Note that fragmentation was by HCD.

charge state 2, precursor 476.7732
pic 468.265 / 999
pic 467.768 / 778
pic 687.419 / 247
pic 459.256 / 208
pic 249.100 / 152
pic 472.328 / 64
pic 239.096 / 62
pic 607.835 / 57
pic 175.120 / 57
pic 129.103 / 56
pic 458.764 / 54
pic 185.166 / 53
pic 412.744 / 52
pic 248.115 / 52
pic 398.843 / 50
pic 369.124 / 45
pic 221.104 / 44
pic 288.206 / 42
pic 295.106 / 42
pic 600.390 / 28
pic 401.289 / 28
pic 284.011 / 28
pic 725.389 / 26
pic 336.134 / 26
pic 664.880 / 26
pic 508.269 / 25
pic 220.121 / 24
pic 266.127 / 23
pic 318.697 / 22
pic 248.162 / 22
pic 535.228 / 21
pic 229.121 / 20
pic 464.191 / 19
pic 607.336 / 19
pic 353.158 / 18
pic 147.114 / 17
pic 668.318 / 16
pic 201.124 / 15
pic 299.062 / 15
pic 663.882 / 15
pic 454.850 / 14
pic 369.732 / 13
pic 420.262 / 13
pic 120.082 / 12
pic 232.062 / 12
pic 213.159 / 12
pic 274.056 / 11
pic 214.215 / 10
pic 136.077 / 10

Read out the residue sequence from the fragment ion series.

The precursor has m/z 476.7732 and charge 2+, which gives a neutral mass of 951.532 Da.

Take water plus a proton (19.018) as the start and read the y series from the C-terminus:
y1 175.120: +156.102 = R
y2 288.206: +113.086 = L/I
y3 401.289: +113.083 = L/I
y4 472.328: +71.039 = A
y5 600.390: +128.062 = Q
y6 687.419: +87.029 = S
Gap from the last y ion to MH+: 265.12 = a mass that would fit H + Q

Starting from a proton (1.007), the b series reads from the N-terminus:
b2 266.127: +265.120 = a mass that would fit H + Q
b3 353.158: +87.031 = S

What the steps support is <gap 265.120>SQALLR; they leave the rest open. I and L are not distinguished.

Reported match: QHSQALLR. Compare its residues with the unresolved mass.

Gap 265.120 -> QH (265.117)
The whole peptide comes to 951.525 Da, against 951.532 measured.

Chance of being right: 99%
Marked peaks: {"175.120": "y1+", "248.115": "b2-H2O+", "249.100": "b2-NH3+", "266.127": "b2+", "288.206": "y2+", "336.134": "b3-NH3+", "353.158": "b3+", "401.289": "y3+", "412.744": "y7++", "464.191": "b4-NH3+", "467.768": "p-H2O++", "468.265": "p-NH3++", "472.328": "y4+", "535.228": "b5-NH3+", "600.390": "y5+", "687.419": "y6+"}